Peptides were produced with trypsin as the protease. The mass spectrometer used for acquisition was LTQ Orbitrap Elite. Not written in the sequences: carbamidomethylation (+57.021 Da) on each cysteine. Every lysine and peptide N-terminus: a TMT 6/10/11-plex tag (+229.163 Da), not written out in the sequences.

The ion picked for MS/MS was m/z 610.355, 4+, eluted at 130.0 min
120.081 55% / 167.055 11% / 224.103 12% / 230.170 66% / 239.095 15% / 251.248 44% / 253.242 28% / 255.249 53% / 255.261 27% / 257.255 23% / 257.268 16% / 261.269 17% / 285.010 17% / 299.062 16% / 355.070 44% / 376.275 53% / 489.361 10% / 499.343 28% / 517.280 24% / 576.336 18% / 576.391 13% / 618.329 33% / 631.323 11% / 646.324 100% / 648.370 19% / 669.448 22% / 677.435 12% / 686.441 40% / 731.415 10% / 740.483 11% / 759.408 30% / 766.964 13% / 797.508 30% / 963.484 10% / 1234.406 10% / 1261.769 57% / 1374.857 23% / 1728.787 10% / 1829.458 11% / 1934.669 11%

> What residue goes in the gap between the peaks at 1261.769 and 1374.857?
The gap equals 113.088 and corresponds to leucine or isoleucine (L/I), which has a residue mass of 113.084.

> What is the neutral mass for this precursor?
2437.391 Da, i.e. (m/z − 1.00728) × 4.

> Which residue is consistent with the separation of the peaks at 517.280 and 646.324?
They sit 129.044 apart, and that matches glutamate (E) (residue mass 129.043).

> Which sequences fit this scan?
  TGEEIFGTLSMKPNVK, almost certain

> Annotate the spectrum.
| m/z | ion |
|---|---|
| 120.081 | Imm-F |
| 230.170 | tag ion |
| 376.275 | y1 |
| 517.280 | b3 |
| 576.336 | int. SMK |
| 618.329 | a4 |
| 646.324 | b4 |
| 686.441 | y4 |
| 731.415 | a5 |
| 759.408 | b5 |
| 766.964 | y10^2+ |
| 1261.769 | y7 |
| 1374.857 | y8 |
Probable second peptide in the scan: VAVIGAGPSGLTSIK (3+, m/z 610.05): y2 489.361, b3 499.343, y3 576.391, b5 669.448, y4 677.435, b6 740.483, b7 797.508